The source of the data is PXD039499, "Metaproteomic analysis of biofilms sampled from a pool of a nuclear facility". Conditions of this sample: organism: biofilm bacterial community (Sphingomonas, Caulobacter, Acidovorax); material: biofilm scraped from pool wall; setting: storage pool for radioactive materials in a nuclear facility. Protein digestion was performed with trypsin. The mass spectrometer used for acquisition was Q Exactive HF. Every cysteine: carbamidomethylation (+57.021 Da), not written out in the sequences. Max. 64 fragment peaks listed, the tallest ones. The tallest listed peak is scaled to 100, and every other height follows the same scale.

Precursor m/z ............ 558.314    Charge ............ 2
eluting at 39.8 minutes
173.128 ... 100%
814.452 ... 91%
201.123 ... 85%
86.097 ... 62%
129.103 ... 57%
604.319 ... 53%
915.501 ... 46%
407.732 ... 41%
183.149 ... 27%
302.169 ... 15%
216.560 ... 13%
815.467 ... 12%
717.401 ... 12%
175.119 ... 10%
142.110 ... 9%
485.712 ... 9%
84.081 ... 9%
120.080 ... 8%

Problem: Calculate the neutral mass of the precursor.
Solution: It is 1114.613 Da, since (m/z − 1.00728) × 2 gives that value.

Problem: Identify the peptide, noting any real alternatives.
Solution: TVTPIGQFPR, very high, 99%

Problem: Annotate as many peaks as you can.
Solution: a(2) at 173.128; y(7) at 814.452; b(2) at 201.123; imm L/I at 86.097; y(5) at 604.319; y(8) at 915.501; y(7)++ at 407.732; b(3) at 302.169; y(6) at 717.401; y(1) at 175.119; imm F at 120.080

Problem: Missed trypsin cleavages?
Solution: There are none.

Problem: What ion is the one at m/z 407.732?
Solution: The peak at m/z 407.732 is the ion y(7)++, which here means the last 7 residues (PIGQFPR), charge 2+.

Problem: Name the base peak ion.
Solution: The peak at m/z 173.128 is a(2): the first 2 residues (TV), charge 1+, minus CO.